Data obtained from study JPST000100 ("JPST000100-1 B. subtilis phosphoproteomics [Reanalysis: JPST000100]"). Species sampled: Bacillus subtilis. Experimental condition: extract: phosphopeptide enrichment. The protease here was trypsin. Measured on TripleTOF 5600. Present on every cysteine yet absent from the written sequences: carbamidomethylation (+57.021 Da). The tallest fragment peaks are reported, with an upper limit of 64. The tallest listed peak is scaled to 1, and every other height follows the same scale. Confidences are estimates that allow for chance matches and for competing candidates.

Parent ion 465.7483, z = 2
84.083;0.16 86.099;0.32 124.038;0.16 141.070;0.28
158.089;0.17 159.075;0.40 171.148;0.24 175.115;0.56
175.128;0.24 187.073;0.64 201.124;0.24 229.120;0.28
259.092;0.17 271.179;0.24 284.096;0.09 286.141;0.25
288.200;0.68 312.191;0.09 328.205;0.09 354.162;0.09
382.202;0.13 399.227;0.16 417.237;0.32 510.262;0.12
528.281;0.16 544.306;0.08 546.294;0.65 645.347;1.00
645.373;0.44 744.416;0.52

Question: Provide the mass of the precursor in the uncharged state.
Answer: 929.482 Da, which is the difference m/z − 1.00728 multiplied by 2.

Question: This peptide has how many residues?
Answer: 8 residues long.

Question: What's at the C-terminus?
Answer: Arginine, written R.

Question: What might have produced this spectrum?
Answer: GEVVEELR
Confidence: firm, 99%

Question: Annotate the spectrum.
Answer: y1 +R 175.115; y2 +L 288.200; y3 +E 417.237; y4 +E 546.294; y5 +V 645.347; y6 +V 744.416; b2 +GE 187.073; b3 +V 286.141; y1-NH3 158.089; y2-NH3 271.179; y3-H2O 399.227; y4-H2O 528.281; a2 159.075; int(EE) 259.092; immonium L/I 86.099